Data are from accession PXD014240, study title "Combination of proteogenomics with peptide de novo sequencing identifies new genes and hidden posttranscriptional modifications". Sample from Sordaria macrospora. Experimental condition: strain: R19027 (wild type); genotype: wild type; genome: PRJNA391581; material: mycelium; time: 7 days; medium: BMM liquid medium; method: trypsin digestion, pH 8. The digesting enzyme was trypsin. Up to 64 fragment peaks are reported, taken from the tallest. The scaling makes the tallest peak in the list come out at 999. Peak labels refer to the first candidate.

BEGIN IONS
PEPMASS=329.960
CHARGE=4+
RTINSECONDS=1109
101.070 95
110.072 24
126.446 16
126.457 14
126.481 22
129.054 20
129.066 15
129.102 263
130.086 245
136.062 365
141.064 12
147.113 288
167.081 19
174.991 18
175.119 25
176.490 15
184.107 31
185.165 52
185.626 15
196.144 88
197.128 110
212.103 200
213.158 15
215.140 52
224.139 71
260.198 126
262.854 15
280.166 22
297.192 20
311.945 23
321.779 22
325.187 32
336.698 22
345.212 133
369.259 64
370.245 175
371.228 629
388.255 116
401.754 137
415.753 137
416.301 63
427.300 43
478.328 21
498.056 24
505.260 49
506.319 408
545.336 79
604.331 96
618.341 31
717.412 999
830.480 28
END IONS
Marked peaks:
b6: 717.41
y3-17: 371.23
b4: 506.32
y1: 147.11
y1-18: 129.10
y1-17: 130.09
PN internal: 212.10
y3-18: 370.25
b7^2+: 415.75
y2: 260.20
y3: 388.26
imm. Q: 101.07
b3: 369.26
a2: 185.17
RHPN internal: 505.26
PNI internal: 325.19
PN-28 internal: 184.11
imm. H: 110.07
a4: 478.33
b2: 213.16
Top candidate: IVRHPNIVQLK
Confidence: almost certain
Mods: none
Protein: Protein kinase domain-containing protein (SMACR_04408, A0A8S8ZN98)
Protein's organism: Sordaria macrospora